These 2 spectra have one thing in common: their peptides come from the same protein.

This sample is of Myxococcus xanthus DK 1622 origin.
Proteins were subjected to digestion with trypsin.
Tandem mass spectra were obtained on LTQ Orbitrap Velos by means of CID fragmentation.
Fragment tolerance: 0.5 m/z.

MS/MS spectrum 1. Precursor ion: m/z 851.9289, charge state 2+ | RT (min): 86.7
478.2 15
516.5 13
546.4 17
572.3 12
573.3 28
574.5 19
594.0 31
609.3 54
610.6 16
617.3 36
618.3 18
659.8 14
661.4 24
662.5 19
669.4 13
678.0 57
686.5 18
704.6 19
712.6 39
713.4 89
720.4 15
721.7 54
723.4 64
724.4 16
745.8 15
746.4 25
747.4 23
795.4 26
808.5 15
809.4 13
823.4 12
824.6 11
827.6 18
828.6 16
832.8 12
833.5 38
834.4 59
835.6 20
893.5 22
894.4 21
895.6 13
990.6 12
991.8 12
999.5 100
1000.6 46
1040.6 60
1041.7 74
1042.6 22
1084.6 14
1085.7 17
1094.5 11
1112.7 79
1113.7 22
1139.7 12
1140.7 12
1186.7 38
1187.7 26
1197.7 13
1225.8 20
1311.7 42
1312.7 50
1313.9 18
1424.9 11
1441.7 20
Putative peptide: SFNELLFENPLHSR (confidence 99%)
Ion assignments: 999.5 y8, 1112.7 y9, 723.4 y6, 678.0 y11^2+, 609.3 y5, 1000.6 y8 iso1, 833.5 b7-H2O, 573.3 b5-H2O, 1113.7 y9 iso1, 1441.7 b12, 1225.8 y10, 704.6 b6, 686.5 b6-H2O, 724.4 y6 iso1, 808.5 y13^2+, 478.2 b4, 1094.5 b9

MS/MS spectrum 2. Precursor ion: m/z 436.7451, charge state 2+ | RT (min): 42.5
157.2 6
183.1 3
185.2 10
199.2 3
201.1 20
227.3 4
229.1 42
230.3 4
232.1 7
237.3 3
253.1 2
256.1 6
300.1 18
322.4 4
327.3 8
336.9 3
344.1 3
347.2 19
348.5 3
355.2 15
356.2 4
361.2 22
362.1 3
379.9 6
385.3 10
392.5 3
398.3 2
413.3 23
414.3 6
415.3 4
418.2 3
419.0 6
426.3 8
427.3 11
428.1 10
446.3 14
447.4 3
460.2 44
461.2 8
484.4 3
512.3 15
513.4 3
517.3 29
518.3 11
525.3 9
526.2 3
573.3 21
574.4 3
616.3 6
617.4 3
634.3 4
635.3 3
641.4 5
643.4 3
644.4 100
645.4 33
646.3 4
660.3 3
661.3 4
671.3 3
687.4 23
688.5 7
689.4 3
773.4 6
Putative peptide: VEALVEGR (confidence 99%)
Ion assignments: 644.4 y6, 460.2 y4, 229.1 b2, 645.4 y6 iso1, 413.3 b4, 361.2 y3, 573.3 y5, 201.1 a2, 300.1 b3, 512.3 b5, 385.3 a4, 461.2 y4 iso1, 232.1 y2, 414.3 b4 iso1, 157.2 y1-H2O, 773.4 y7, 641.4 b6, 362.1 y3 iso1, 513.4 b5 iso1, 344.1 y3-NH3, 484.4 a5, 574.4 y5 iso1

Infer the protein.
Conserved domain protein (MXAN_0751, Q1DEA6).

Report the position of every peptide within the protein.
SFNELLFENPLHSR (123-136), VEALVEGR (217-224).

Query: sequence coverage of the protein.
3% (22 of 726 residues).